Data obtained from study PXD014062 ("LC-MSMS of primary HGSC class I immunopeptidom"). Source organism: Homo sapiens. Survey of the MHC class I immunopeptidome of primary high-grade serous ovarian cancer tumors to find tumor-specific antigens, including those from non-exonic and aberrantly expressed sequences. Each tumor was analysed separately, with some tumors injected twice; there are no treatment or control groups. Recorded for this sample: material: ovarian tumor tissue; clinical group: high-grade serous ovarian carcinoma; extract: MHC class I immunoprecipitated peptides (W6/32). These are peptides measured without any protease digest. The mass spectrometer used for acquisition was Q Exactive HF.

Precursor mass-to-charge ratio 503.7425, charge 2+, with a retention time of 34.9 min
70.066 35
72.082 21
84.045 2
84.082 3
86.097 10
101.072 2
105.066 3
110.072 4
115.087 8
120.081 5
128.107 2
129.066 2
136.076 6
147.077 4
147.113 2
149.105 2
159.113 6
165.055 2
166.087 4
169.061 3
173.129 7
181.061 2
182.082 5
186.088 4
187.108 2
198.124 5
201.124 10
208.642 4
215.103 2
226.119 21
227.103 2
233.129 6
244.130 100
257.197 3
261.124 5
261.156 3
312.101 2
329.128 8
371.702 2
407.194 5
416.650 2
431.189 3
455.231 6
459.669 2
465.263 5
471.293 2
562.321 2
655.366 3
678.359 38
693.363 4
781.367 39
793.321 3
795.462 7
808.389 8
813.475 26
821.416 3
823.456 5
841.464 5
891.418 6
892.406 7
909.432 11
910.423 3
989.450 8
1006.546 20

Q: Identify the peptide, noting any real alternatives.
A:
  PQCPSGRVY: 0.99

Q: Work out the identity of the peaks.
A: [(70.07, "Imm-P"), (72.08, "Imm-V"), (84.05, "Imm-Q-NH3"), (101.07, "Imm-Q"), (136.08, "Imm-Y"), (182.08, "y1"), (198.12, "a2"), (226.12, "b2"), (312.10, "b3-NH3"), (329.13, "b3"), (678.36, "y6"), (781.37, "y7"), (891.42, "y8-H2O"), (892.41, "y8-NH3"), (909.43, "y8")]

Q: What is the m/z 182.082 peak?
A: Identity of m/z 182.082: y1 - the last residue (Y), charge 1+.

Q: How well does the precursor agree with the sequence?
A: The m/z calculates to 503.7424, so the error is +0.2 ppm.

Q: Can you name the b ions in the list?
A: b2 and b3.

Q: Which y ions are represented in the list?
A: y1, y6, y7 and y8.